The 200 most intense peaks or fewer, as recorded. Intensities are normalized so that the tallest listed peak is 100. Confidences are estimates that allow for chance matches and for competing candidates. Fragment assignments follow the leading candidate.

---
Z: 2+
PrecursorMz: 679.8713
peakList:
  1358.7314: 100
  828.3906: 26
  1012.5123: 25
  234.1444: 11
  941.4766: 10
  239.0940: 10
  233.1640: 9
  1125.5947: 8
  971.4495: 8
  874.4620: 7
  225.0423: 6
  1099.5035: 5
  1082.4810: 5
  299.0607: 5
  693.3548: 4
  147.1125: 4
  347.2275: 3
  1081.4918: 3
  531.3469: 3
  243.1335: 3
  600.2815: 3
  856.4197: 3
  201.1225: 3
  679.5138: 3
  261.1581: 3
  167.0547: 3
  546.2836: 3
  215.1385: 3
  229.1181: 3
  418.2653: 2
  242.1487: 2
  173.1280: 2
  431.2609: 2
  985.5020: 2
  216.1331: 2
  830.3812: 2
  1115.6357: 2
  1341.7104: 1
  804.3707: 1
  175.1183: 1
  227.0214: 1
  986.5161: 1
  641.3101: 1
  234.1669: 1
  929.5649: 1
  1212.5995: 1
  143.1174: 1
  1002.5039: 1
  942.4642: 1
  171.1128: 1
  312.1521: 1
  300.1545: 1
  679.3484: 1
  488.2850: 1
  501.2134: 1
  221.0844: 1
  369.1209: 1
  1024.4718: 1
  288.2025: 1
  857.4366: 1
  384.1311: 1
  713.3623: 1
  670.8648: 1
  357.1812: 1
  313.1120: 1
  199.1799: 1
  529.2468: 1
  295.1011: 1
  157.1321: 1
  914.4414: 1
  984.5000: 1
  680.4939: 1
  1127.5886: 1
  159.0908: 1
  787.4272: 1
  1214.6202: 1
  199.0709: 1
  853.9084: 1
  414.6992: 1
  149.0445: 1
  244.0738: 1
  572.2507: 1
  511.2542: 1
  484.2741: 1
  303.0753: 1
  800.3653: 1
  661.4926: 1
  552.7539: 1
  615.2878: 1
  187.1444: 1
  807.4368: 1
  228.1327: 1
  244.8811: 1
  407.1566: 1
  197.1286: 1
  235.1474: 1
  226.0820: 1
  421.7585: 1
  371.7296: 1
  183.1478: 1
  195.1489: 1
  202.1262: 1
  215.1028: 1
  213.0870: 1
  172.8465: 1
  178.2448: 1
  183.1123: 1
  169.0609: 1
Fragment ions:
mz,ion
1358.73,prec
828.39,b8
1012.51,b10
234.14,y2
941.48,b9
1125.59,b11
147.11,y1
347.23,y3
531.35,y5
600.28,b6
418.27,y4
216.13,y2-H2O
929.56,y9
300.15,internal-ALD
713.36,b7
670.86,prec-H2O^2
529.25,b5
244.07,b2-H2O
235.15,y2 isotope
Assignment: M(ox)NS(-h2o)VVALDLAISK
Match confidence: highly likely, 85%
Close rivals: none
PTMs: oxidation on M1 and dehydration on S3
Formula: C59H103N15O19S
Calculated monoisotopic mass: 1357.7275 Da
Precursor error: +0.4 ppm
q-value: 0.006
Protein match: Nidogen-1 (NID1, P14543)
Location: 1170-1182

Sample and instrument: The sample comes from Homo sapiens. The sample: material: kidney glomeruli (laser-microdissected, FFPE biopsy); clinical group: control (time zero kidney transplant). The protein sample was treated with trypsin for digestion. The instrument in this experiment was Q Exactive.